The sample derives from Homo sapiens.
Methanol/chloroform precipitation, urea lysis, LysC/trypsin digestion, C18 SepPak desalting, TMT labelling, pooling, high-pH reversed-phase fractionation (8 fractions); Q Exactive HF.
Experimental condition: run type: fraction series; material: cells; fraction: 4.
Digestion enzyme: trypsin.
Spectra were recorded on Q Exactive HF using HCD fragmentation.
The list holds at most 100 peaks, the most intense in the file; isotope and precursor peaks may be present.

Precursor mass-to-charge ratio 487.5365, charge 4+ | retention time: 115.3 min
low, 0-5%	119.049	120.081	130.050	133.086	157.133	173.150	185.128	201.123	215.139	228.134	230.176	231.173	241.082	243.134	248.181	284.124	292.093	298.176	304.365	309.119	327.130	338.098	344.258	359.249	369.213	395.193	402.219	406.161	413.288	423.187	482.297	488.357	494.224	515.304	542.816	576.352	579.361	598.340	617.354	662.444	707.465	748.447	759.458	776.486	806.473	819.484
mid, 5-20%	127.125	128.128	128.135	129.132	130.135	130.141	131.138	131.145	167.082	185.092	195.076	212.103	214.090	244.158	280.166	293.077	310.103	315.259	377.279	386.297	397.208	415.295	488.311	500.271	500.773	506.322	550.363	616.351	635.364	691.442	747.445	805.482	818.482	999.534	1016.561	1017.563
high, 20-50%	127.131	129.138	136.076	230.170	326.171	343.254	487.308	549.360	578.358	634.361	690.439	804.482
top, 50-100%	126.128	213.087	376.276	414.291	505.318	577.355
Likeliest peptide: (tmt)-LAYINPDLALEEK(tmt)
Match confidence: very high
Modifications: a TMT 6/10/11-plex tag on the N-terminus and a TMT 6/10/11-plex tag on K13
Calculated monoisotopic mass: 1946.1130 Da
Matched intensity: 88%
Backbone bonds with an ion: 11 of 12
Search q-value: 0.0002
Protein match: Stress-induced-phosphoprotein 1 (STIP1, P31948)
Species: Homo sapiens
Measured neutral mass: 1946.117 Da
Annotated peaks: reporter ion (126.128); reporter ion (127.125); reporter ion (127.131); reporter ion (128.128); reporter ion (128.135); reporter ion (129.132); reporter ion (129.138); reporter ion (130.135); reporter ion (130.141); reporter ion (131.138); reporter ion (131.145); Imm-Y (136.076); int(LA-CO) (157.133); int(PD-CO) (185.092); int(LA) (185.128); int(NP) (212.103); int(PD) (213.087); int(PD)+i (214.090); int(LE-CO) (215.139); int(IN) (228.134); cleaved tag (230.170); cleaved tag+i (231.173); int(LE) (243.134); y2-H2O^2 (244.158); a1 (315.259); int(PDL) (326.171); int(NPD) (327.130); b1 (343.254); b1+i (344.258); y1-NH3 (359.249); y1 (376.276); y1+i (377.279); a2 (386.297); int(PDLA) (397.208); b2 (414.291); b2+i (415.295); y2-H2O (487.308); y2-H2O+i (488.311); y2 (505.318); y2+i (506.322); a3 (549.360); a3+i (550.363); b3 (577.355); b3+i (578.358); b3+2i (579.361); y3-H2O (616.351); y3-H2O+i (617.354); y3 (634.361); y3+i (635.364); a4 (662.444); b4 (690.439); b4+i (691.442); y4 (747.445); y4+i (748.447); a5 (776.486); b5 (804.482); b5+i (805.482); y5 (818.482); y5+i (819.484); b7-NH3 (999.534); b7 (1016.561); b7+i (1017.563)